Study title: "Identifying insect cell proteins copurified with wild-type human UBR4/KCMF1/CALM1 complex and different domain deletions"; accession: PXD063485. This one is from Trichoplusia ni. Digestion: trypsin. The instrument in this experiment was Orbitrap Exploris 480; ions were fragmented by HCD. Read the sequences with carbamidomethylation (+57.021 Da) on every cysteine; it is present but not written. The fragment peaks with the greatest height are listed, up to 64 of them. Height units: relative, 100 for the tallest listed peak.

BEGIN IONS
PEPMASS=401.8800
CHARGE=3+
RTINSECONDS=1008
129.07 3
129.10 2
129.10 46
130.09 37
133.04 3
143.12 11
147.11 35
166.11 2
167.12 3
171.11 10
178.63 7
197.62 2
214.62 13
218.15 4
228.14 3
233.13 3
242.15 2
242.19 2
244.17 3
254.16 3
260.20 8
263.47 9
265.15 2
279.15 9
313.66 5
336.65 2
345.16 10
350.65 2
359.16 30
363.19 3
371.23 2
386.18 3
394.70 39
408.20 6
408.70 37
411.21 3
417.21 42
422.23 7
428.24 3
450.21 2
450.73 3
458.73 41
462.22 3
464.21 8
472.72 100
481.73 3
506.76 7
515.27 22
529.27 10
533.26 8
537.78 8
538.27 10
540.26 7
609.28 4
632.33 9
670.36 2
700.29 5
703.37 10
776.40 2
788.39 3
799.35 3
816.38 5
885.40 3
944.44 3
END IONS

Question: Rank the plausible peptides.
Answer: RRDECVQLK
Probability: 0.99

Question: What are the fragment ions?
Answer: 129.10 [y1-18] | 130.09 [y1-17] | 133.04 [immonium C(cam)] | 147.11 [y1] | 214.62 [b3^2+] | 228.14 [VQ internal] | 242.15 [QL internal] | 242.19 [y2-18] | 244.17 [y4^2+] | 260.20 [y2] | 279.15 [b4^2+] | 350.65 [b5-17^2+] | 359.16 [b5^2+] | 371.23 [y3-17] | 408.70 [b6^2+] | 411.21 [b3-17] | 428.24 [b3] | 464.21 [b7-17^2+] | 472.72 [b7^2+] | 529.27 [b8^2+] | 540.26 [b4-17] | 700.29 [b5-17] | 776.40 [y6] | 788.39 [a6] | 799.35 [b6-17] | 816.38 [b6] | 944.44 [b7]

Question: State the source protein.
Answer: Unconventional myosin-Va isoform X1 (LOC113499869, A0A7E5W6V9), residues 1246 to 1254.

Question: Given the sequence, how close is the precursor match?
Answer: The calculated m/z is 401.8803, so the error is -0.7 ppm.

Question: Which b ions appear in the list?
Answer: b3, b4, b5, b6, b7 and b8.

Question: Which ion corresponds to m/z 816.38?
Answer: m/z 816.38 is identified as b6, representing the first 6 residues (RRDECV), charge 1+.